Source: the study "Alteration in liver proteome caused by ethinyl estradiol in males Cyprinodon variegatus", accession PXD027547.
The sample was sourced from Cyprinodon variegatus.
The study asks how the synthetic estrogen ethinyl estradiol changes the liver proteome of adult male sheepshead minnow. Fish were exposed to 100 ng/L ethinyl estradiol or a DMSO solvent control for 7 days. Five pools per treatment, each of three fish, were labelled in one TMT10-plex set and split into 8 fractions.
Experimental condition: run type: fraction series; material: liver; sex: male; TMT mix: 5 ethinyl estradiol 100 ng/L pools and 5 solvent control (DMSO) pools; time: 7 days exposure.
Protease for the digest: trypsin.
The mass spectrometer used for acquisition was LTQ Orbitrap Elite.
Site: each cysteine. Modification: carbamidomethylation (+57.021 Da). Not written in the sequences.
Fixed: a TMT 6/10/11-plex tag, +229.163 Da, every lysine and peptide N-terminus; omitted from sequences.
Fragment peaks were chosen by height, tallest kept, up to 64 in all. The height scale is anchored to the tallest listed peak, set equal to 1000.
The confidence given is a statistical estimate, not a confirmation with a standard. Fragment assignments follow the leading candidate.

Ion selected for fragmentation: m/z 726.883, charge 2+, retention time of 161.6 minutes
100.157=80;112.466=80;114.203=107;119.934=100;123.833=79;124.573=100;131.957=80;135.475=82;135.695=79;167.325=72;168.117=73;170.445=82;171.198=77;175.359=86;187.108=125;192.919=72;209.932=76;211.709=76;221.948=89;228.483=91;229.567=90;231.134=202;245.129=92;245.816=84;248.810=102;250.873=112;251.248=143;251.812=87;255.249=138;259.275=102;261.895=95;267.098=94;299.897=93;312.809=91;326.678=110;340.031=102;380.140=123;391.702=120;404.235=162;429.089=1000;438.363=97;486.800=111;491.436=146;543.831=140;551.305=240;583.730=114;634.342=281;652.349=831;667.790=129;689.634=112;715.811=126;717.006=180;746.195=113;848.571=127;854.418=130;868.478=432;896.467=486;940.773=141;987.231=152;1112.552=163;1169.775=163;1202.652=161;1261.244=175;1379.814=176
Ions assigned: y2 (187.108), b2 (404.235), b3 (551.305), b4 (652.349), b6 (896.467), b4-H2O (634.342), a6 (868.478)
ID: SSFTPFLQEAP
Conf.: very strong, 99%
Runners-up: -
Intensity explained: 26%
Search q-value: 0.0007
From protein: Carbonic anhydrase (A0A3Q2GJE7)
Organism: Cyprinodon variegatus
Neutral mass: 1451.751 Da